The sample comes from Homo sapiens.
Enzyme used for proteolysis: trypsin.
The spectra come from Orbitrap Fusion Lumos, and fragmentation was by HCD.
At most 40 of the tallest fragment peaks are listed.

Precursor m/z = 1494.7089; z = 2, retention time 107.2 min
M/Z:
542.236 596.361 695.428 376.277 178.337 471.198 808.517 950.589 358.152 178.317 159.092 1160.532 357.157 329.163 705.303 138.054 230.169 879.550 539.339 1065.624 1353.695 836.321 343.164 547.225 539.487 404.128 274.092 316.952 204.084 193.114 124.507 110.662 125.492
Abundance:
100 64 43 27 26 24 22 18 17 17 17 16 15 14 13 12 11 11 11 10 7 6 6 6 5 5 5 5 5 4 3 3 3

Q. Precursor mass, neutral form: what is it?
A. 2987.403 Da; that is (m/z − 1.00728) times 2.

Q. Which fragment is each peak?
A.
ion	m/z
b5	542.236
y3	596.361
y4	695.428
y1	376.277
b4	471.198
y5	808.517
y7	950.589
int(GWN)	358.152
immonium W	159.092
b10	1160.532
b3	357.157
a3	329.163
b6	705.303
intact tag	230.169
y6	879.550
y2	539.339
y8	1065.624
y10	1353.695
int(IDN)	343.164

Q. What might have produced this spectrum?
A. [+42.0106]-AGWNAYIDNLMADGTC[+57.0215]QDAAIVGYK[+229.1629] (very strong, 99%)

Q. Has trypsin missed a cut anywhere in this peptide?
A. It has none.

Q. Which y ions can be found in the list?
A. y1, y2, y3, y4, y5, y6, y7, y8 and y10.

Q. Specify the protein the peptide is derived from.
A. Profilin-1 (PFN1, P07737), residues 2 to 26.